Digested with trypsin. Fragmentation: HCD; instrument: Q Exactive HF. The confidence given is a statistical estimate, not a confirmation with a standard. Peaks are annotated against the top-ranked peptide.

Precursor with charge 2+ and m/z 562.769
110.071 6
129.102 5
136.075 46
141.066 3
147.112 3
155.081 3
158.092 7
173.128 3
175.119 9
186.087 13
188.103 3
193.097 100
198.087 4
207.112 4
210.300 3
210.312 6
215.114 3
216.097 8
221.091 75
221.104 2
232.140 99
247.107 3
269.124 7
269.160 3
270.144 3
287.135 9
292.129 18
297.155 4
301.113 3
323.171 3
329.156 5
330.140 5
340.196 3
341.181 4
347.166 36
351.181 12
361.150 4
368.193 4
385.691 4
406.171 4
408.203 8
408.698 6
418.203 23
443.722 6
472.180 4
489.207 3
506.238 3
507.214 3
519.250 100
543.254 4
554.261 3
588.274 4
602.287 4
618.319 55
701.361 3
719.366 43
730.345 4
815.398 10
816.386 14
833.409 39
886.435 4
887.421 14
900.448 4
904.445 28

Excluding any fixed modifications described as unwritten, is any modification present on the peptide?
Yes. To be listed: deamidation on N9.

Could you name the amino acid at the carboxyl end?
Arginine (R)

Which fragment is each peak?
136.08 = imm. Y, 158.09 = y1-NH3, 175.12 = y1, 186.09 = AN internal, 188.10 = NT-CO internal, 193.10 = a2, 198.09 = NT-H2O internal, 215.11 = y2-NH3, 216.10 = NT internal, 221.09 = b2, 232.14 = y2, 269.12 = ANT-H2O internal, 287.14 = ANT internal, 292.13 = b3, 329.16 = y3-H2O, 330.14 = y3-NH3, 347.17 = y3, 351.18 = y7-H2O 2+, 406.17 = b4, 408.20 = y8-H2O 2+, 408.70 = y8-NH3 2+, 418.20 = y4, 443.72 = y9-H2O 2+, 489.21 = b5-H2O, 507.21 = b5, 519.25 = y5, 554.26 = p-NH3 2+, 588.27 = b6-H2O, 618.32 = y6, 701.36 = y7-H2O, 719.37 = y7, 815.40 = y8-H2O, 816.39 = y8-NH3, 833.41 = y8, 886.44 = y9-H2O, 887.42 = y9-NH3, 904.45 = y9

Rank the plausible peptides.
{"GYANTVTAN[Deamidated]GR": 0.99}

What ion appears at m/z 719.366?
At m/z 719.366 the ion is y7, which denotes the last 7 residues (TVTANGR), charge 1+.